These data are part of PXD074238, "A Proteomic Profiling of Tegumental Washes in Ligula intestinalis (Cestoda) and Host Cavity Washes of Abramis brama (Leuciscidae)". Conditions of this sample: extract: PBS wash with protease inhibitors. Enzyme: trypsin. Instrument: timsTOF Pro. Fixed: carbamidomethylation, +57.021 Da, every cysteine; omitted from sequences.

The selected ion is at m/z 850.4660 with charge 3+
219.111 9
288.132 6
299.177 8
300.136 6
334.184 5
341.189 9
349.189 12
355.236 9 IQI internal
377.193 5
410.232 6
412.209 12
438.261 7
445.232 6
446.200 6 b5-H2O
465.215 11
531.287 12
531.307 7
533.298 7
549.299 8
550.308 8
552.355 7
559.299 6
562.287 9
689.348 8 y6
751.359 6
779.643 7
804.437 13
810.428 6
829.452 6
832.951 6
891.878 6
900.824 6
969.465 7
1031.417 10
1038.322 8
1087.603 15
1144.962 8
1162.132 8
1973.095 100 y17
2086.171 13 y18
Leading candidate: TGAFSIPVIQIVYETIKDLQEGK
Reliability: weak